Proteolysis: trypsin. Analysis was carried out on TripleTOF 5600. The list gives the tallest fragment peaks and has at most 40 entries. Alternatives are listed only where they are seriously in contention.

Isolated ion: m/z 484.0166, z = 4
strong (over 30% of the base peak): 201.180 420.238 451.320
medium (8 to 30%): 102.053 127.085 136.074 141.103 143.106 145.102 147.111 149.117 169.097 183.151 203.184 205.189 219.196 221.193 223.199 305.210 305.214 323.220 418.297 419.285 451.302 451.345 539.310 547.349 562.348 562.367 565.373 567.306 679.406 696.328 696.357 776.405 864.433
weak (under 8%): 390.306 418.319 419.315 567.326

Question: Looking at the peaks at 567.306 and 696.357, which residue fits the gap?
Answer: A residue mass of 129.043, that of glutamate (E), matches the observed gap of 129.051.

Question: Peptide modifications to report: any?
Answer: Yes. The peptide carries the following: an iTRAQ 8-plex tag on the N-terminus and an iTRAQ 8-plex tag on K11.

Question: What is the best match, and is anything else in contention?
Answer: [iTRAQ8plex]-DFEPAIETFQK[iTRAQ8plex] - confident

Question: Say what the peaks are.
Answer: y1 (451.320), b1 (420.238), b2 (567.306), b3 (696.357), b5 (864.433), y2-NH3 (562.348), a2 (539.310), imm(E) (102.053), cleaved tag (305.210)

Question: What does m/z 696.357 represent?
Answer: At m/z 696.357: b3, corresponding to the first 3 residues (DFE), charge 1+.

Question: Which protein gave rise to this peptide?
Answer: STI1 domain-containing protein (Ahy_A05g025844, A0A445D9P5), residues 350 to 360 (not unique: other genes encoding it, 3).